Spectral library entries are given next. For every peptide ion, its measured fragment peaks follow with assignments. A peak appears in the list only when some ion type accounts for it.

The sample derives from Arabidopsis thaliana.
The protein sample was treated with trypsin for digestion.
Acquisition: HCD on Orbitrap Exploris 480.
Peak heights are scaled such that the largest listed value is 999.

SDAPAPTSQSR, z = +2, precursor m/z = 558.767
	{141.102, 303} <internal-AP-CO>
	{169.097, 354} <internal-AP>
	{175.071, 86} <a2+>
	{175.119, 96} <y1+>
	{203.066, 364} <b2+>
	{240.134, 40} <internal-APA>
	{256.090, 29} <b3-H2O+>
	{274.104, 134} <b3+>
	{338.175, 477} <y6++>
	{371.156, 64} <b4+>
	{373.692, 57} <y7++>
	{414.200, 38} <internal-PTSQ>
	{422.220, 93} <y8++>
	{457.736, 33} <y9++>
	{477.242, 122} <y4+>
	{578.292, 108} <y5+>
	{657.326, 44} <y6-H2O+>
	{658.314, 56} <y6-NH3+>
	{675.342, 999} <y6+>
	{746.379, 254} <y7+>
	{843.432, 479} <y8+>
Confidence: very strong